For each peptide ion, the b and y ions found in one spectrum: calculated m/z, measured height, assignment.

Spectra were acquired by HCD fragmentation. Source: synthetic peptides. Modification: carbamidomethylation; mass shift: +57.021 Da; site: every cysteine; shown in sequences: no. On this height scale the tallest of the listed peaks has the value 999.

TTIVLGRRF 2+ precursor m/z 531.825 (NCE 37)
mz 166.0863 abund 456 y1
mz 203.1026 abund 999 b2
mz 316.1867 abund 441 b3
mz 322.1874 abund 223 y2
mz 324.7007 abund 114 y5++
mz 374.2348 abund 237 y6++
mz 415.2551 abund 209 b4
mz 430.7769 abund 295 y7++
mz 449.2851 abund 335 b8++
mz 481.3007 abund 381 y8++
mz 535.3099 abund 120 y4
mz 648.3940 abund 202 y5
mz 741.4617 abund 128 b7
mz 747.4624 abund 366 y6
mz 860.5465 abund 232 y7

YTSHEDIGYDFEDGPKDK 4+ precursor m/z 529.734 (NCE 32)
mz 147.1128 abund 999 y1
mz 262.1397 abund 240 y2
mz 265.1183 abund 208 b2
mz 272.6581 abund 433 y5++
mz 330.1716 abund 156 y6++
mz 367.1430 abund 321 b6++
mz 394.6929 abund 153 y7++
mz 405.1839 abund 59 y10+++
mz 468.2271 abund 603 y8++
mz 487.2875 abund 292 y4
mz 525.7405 abund 986 y9++
mz 544.3090 abund 950 y5
mz 588.9286 abund 270 y15+++
mz 591.2409 abund 78 b10++
mz 607.2722 abund 173 y10++
mz 617.9392 abund 239 y16+++
mz 618.2518 abund 440 b5
mz 635.7830 abund 781 y11++
mz 651.6218 abund 481 y17+++
mz 659.3359 abund 976 y6
mz 733.2787 abund 832 b6
mz 749.8384 abund 88 y13++
mz 788.3785 abund 846 y7
mz 814.3597 abund 135 y14++
mz 846.3629 abund 112 b7
mz 882.8892 abund 74 y15++
mz 903.3843 abund 328 b8
mz 935.4469 abund 347 y8
mz 1050.4739 abund 374 y9
mz 1181.4746 abund 111 b10

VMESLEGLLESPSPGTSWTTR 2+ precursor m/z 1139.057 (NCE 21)
mz 377.2143 abund 101 y3
mz 563.2936 abund 81 y4
mz 650.3256 abund 82 y5
mz 689.3174 abund 144 b6
mz 746.3389 abund 101 b7
mz 859.4230 abund 354 b8
mz 859.4232 abund 354 y16++
mz 905.4476 abund 460 y8
mz 972.5070 abund 274 b9
mz 1089.5228 abund 999 y20++
mz 1089.5323 abund 999 y10
mz 1101.5497 abund 376 b10
mz 1176.5643 abund 766 y11
mz 1188.5817 abund 375 b11
mz 1305.6069 abund 539 y12
mz 1372.6665 abund 84 b13
mz 1418.6910 abund 315 y13
mz 1588.7965 abund 142 y15
mz 1717.8391 abund 155 y16

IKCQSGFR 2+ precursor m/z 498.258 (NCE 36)
mz 175.1190 abund 256 y1
mz 242.1863 abund 67 b2
mz 379.2088 abund 65 y3
mz 402.2169 abund 30 b3
mz 441.7162 abund 230 y7++
mz 466.2408 abund 126 y4
mz 530.2755 abund 103 b4
mz 594.2994 abund 174 y5
mz 674.3290 abund 24 b6
mz 754.3301 abund 999 y6
mz 882.4250 abund 99 y7

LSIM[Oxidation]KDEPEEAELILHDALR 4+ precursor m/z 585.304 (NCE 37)
mz 175.1190 abund 353 y1
mz 201.1234 abund 526 b2
mz 306.1666 abund 353 y5++
mz 359.2401 abund 305 y3
mz 362.7086 abund 330 y6++
mz 419.2507 abund 96 y7++
mz 474.2671 abund 413 y4
mz 475.7927 abund 121 y8++
mz 575.8326 abund 142 y10++
mz 611.3260 abund 960 y5
mz 640.3539 abund 109 y11++
mz 724.4100 abund 999 y6
mz 753.4016 abund 202 y13++
mz 833.4073 abund 112 b7
mz 837.4941 abund 466 y7
mz 939.4838 abund 93 y16++
mz 950.5782 abund 293 y8
mz 1079.6207 abund 130 y9
mz 1150.6578 abund 86 y10

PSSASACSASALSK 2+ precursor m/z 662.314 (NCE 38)
mz 147.1128 abund 429 y1
mz 185.0921 abund 817 b2
mz 234.1448 abund 999 y2
mz 272.1241 abund 513 b3
mz 343.1612 abund 185 b4
mz 347.2289 abund 374 y3
mz 418.2660 abund 323 y4
mz 430.1932 abund 140 b5
mz 505.2980 abund 540 y5
mz 570.2717 abund 81 y12++
mz 576.3351 abund 253 y6
mz 661.2610 abund 78 b7
mz 663.3672 abund 463 y7
mz 823.3978 abund 627 y8
mz 894.4349 abund 496 y9
mz 981.4670 abund 657 y10
mz 1052.5040 abund 238 y11
mz 1139.5361 abund 405 y12
mz 1226.5681 abund 454 y13

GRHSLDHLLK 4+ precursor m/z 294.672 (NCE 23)
mz 147.1128 abund 788 y1
mz 176.0980 abund 532 b3++
mz 187.1441 abund 190 y3++
mz 214.1299 abund 344 b2
mz 219.6140 abund 101 b4++
mz 255.6736 abund 165 y4++
mz 260.1969 abund 763 y2
mz 268.4684 abund 307 b7+++
mz 306.1631 abund 30 b8+++
mz 313.1870 abund 158 y5++
mz 321.5188 abund 111 y8+++
mz 333.6695 abund 568 b6++
mz 343.8578 abund 74 b9+++
mz 351.1888 abund 318 b3
mz 369.7291 abund 163 y6++
mz 373.2809 abund 316 y3
mz 402.1990 abund 999 b7++
mz 413.2451 abund 226 y7++
mz 438.2208 abund 110 b4
mz 458.7410 abund 193 b8++
mz 510.3398 abund 122 y4
mz 551.3049 abund 89 b5
mz 625.3668 abund 323 y5
mz 666.3318 abund 877 b6
mz 738.4509 abund 37 y6
mz 803.3907 abund 91 b7

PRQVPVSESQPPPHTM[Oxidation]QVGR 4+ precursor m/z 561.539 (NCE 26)
mz 241.1477 abund 16 b4++
mz 289.6741 abund 141 b5++
mz 339.2083 abund 29 b6++
mz 379.1941 abund 95 y10+++
mz 382.7243 abund 50 b7++
mz 422.7083 abund 8 y7++
mz 447.2456 abund 69 b8++
mz 471.2347 abund 58 y8++
mz 481.2881 abund 154 b4
mz 490.7616 abund 58 b9++
mz 519.7611 abund 144 y9++
mz 554.7909 abund 75 b10++
mz 568.2875 abund 999 y10++
mz 588.2896 abund 19 y16+++
mz 632.3168 abund 14 y11++
mz 675.8328 abund 55 y12++
mz 677.4093 abund 140 b6
mz 707.3505 abund 7 y6
mz 740.3541 abund 33 y13++
mz 764.4413 abund 54 b7
mz 783.8701 abund 81 y14++
mz 844.4094 abund 9 y7
mz 893.4839 abund 61 b8
mz 941.4622 abund 20 y8
mz 980.5160 abund 22 b9
mz 1038.5149 abund 20 y9
mz 1108.5746 abund 28 b10
mz 1135.5677 abund 18 y10

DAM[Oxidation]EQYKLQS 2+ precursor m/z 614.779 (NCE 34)
mz 106.0499 abund 283 y1
mz 187.0713 abund 513 b2
mz 234.1084 abund 510 y2
mz 334.1067 abund 999 b3
mz 347.1925 abund 158 y3
mz 441.6867 abund 70 b7++
mz 448.2296 abund 14 y7++
mz 463.1493 abund 281 b4
mz 475.2875 abund 500 y4
mz 498.2288 abund 20 b8++
mz 521.7473 abund 113 y8++
mz 562.2581 abund 12 b9++
mz 591.2079 abund 269 b5
mz 638.3508 abund 396 y5
mz 754.2712 abund 293 b6
mz 766.4094 abund 133 y6
mz 882.3662 abund 56 b7
mz 895.4520 abund 171 y7
mz 995.4503 abund 188 b8
mz 1042.4874 abund 35 y8
mz 1123.5088 abund 17 b9

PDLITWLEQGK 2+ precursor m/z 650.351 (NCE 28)
mz 147.1128 abund 151 y1
mz 204.1343 abund 83 y2
mz 213.0870 abund 466 b2
mz 326.1711 abund 808 b3
mz 332.1928 abund 80 y3
mz 439.2551 abund 251 b4
mz 461.2354 abund 137 y4
mz 540.3028 abund 111 b5
mz 574.3195 abund 194 y5
mz 726.3821 abund 67 b6
mz 760.3988 abund 339 y6
mz 839.4662 abund 20 b7
mz 861.4465 abund 999 y7
mz 968.5088 abund 28 b8
mz 974.5306 abund 313 y8
mz 1087.6146 abund 236 y9
mz 1202.6416 abund 140 y10